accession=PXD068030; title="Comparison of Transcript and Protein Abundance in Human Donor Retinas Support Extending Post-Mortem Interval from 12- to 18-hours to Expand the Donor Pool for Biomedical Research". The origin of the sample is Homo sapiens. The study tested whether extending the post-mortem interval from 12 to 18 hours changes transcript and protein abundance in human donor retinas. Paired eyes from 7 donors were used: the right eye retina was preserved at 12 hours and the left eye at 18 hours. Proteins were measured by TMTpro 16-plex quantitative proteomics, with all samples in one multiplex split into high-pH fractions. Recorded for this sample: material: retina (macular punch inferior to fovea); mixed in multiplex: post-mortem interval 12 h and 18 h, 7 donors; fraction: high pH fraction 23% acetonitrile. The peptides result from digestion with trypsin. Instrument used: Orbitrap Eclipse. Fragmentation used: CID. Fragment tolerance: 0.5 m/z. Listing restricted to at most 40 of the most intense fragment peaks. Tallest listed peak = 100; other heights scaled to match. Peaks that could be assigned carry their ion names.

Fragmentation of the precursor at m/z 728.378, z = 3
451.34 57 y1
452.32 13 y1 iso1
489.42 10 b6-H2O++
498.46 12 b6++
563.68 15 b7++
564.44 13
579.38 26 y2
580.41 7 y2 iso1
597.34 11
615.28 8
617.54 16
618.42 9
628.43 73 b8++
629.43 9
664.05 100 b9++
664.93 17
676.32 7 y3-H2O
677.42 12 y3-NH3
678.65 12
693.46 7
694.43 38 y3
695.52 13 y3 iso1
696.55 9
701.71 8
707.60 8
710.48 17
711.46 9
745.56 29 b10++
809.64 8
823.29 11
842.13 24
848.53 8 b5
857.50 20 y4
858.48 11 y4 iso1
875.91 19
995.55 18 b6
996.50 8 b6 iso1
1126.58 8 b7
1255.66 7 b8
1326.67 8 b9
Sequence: [+304.2071]-VEVDTFMEAYDQK[+304.2071]
Probability correct: 99%
Competing matches: nothing close
Mods: a TMTpro tag on the N-terminus and a TMTpro tag on K13
Source protein: Ribosomal RNA-processing protein 7 homolog A (RRP7A, Q9Y3A4)
Residues: 171-183
Protein's organism: Homo sapiens
Measured neutral mass: 2182.112 Da
Order not fixed by the main ion series: V1-T5